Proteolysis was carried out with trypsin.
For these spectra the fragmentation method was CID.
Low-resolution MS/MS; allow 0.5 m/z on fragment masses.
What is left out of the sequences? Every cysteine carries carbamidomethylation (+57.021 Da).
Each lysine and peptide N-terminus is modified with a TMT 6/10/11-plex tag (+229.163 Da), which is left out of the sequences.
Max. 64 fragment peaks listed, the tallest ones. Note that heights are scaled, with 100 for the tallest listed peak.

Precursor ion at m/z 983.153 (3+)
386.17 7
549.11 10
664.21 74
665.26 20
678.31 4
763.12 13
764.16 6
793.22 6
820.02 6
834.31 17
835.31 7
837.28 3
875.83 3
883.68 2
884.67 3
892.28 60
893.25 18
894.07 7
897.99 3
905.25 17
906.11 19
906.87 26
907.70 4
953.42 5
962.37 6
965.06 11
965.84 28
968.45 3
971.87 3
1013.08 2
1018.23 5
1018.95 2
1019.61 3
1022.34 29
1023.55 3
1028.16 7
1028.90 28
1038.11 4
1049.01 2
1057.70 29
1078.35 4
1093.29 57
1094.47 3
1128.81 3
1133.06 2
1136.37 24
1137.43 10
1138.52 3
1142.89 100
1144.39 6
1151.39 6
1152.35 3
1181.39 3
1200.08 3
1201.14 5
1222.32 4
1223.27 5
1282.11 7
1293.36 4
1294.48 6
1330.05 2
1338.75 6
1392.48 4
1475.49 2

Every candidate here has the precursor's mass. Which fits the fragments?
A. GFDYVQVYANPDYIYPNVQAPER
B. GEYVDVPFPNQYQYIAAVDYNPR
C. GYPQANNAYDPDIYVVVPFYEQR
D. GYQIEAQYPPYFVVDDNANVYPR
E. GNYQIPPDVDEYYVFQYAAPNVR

Candidate B. Matched b and y ions per candidate: 4 for A, 16 for B, 4 for C, 7 for D and 3 for E.

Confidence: very strong, 99%
Interpreted peaks: 386.17 [y3+], 549.11 [y4+], 664.21 [y5+], 665.26 [y5+ 13C], 678.31 [b4+], 763.12 [y6+], 764.16 [y6+ 13C], 793.22 [b5+], 834.31 [y7+], 835.31 [y7+ 13C], 892.28 [b6+], 893.25 [b6+ 13C], 905.25 [y8+], 906.87 [y15++], 965.84 [b14++], 1018.23 [y9+], 1022.34 [b15++], 1028.90 [y17++], 1057.70 [b16++], 1093.29 [b17++], 1136.37 [b8+], 1137.43 [b8+ 13C], 1142.89 [b18++], 1181.39 [y10+], 1200.08 [b19++], 1475.49 [b11+]